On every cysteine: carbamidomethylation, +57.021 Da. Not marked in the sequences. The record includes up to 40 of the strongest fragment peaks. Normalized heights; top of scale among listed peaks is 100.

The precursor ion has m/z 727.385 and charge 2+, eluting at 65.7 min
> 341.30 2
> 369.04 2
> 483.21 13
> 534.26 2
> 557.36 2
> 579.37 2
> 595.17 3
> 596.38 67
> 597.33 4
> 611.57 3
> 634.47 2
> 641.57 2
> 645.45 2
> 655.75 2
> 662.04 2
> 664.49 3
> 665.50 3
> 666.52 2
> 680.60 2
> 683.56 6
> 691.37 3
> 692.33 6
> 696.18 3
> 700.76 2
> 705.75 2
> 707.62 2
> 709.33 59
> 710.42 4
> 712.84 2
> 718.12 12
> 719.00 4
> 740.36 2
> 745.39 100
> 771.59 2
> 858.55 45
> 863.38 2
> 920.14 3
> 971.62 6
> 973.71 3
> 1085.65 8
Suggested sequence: [Delta:H(2)C(2)]-AAAENIIPNSTGAAK
Conf.: possible, 40%
Neutral mass: 1452.755 Da
Annotated peaks:
b4 369.04
b5 483.21
y6 534.26
b6 596.38
b6 iso1 597.33
b7-H2O 691.37
b7-NH3 692.33
b7 709.33
b7 iso1 710.42
prec-H2O(2+) 718.12
y8 745.39
y9 858.55
y10 971.62
y11 1085.65

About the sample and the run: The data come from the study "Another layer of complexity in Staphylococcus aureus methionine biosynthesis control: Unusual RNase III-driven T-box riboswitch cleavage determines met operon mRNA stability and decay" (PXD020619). This one is from Staphylococcus aureus subsp. aureus str. Newman. Protease for the digest: trypsin. Ions fragmented via CID. Fragment m/z values are accurate only to about 0.5.